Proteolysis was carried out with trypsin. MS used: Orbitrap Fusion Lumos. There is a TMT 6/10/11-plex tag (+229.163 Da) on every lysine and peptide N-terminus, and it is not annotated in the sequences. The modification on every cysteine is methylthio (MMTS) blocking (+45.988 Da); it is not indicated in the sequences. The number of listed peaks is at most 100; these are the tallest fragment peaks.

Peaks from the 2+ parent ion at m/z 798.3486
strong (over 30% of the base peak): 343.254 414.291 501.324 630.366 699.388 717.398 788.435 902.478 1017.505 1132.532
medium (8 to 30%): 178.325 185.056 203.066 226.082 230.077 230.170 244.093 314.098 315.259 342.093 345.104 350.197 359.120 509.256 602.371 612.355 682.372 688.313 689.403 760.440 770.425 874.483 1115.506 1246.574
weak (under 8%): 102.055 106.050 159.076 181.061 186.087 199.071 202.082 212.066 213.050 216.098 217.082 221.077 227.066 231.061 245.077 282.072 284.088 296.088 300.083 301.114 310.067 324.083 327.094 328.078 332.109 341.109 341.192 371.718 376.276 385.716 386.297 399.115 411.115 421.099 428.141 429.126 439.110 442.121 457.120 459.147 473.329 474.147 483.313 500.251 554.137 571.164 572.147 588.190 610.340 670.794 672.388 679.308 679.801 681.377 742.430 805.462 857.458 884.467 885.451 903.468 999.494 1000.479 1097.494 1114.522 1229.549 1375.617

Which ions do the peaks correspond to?
106.050  y(1) +S
221.077  y(2) +D
343.254  b(1) +L
414.291  b(2) +A
501.324  b(3) +S
630.366  b(4) +E
717.398  b(5) +S
788.435  b(6) +A
902.478  b(7) +N
1017.505  b(8) +D
1132.532  b(9) +D
1246.574  b(10) +N
1375.617  b(11) +E
203.066  y(2)-18
332.109  y(3)-18
483.313  b(3)-18
612.355  b(4)-18
699.388  b(5)-18
770.425  b(6)-18
884.467  b(7)-18
885.451  b(7)-17
999.494  b(8)-18
1000.479  b(8)-17
1114.522  b(9)-18
1115.506  b(9)-17
1229.549  b(10)-17
315.259  a(1)
386.297  a(2)
473.329  a(3)
602.371  a(4)
689.403  a(5)
760.440  a(6)
874.483  a(7)
159.076  AS internal
186.087  AN internal
199.071  SE-18 internal
202.082  ND-28 internal
216.098  NE-28 internal
217.082  SE internal
226.082  NE-18 internal
227.066  ED-18 internal
230.077  ND internal
231.061  DD internal
244.093  NE internal
245.077  ED internal
301.114  AND internal
341.109  DNE-18 internal
345.104  NDD internal
359.120  DNE internal
459.147  NDDN internal
474.147  DDNE internal
102.055  E immonium
230.170  tag ion

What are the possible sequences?
* LASESANDDNEDS (confident)

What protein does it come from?
Hepatoma-derived growth factor-related protein 2 (Hdgfl2, Q3UMU9), residues 657 to 669.

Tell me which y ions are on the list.
y1 and y2.

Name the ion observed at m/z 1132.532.
m/z 1132.532 corresponds to b(9), i.e. the first 9 residues (LASESANDD), charge 1+.

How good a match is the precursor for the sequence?
theoretical_mz=798.3471; error=+1.8 ppm.